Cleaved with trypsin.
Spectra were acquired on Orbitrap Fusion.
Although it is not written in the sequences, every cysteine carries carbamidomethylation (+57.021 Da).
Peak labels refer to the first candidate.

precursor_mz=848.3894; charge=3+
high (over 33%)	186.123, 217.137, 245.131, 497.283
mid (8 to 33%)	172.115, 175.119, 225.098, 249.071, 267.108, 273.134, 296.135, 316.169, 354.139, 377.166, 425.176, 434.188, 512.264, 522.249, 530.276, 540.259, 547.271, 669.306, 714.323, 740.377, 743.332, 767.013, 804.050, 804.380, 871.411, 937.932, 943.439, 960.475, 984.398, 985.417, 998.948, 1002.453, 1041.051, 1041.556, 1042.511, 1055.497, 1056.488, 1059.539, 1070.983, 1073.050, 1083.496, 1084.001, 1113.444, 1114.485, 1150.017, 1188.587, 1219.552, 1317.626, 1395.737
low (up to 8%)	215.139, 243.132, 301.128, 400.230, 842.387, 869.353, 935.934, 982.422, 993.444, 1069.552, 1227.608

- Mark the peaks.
    249.071 y2
  377.166 y3
  434.188 y4
  547.271 y5
  804.380 y7
  960.475 y8
  1059.539 y9
  530.276 y9²⁺
  1188.587 y10
  1317.626 y11
  937.932 y16²⁺
  1002.453 y17²⁺
  1070.983 y18²⁺
  743.332 y19³⁺
  1150.017 y20²⁺
  767.013 y20³⁺
  245.131 b2
  316.169 b3
  540.259 b5
  669.306 b6
  984.398 b9
  1113.444 b10
  998.948 b17²⁺
  1055.497 b18²⁺
  1084.001 b19²⁺
  943.439 y8-NH3
  1042.511 y9-NH3
  993.444 y17-H2O²⁺
  522.249 b5-H2O
  217.137 a2
  512.264 a5
  842.387 precursor-H2O³⁺
  186.123 GK internal
  215.139 EL-CO internal
  225.098 SH internal
  243.132 EL internal
  267.108 HE internal
  296.135 ASH internal
  354.139 SHE internal
  425.176 ASHE internal

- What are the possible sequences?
  MIASHEAEDELEEVREQLGKDD (confidence 99%)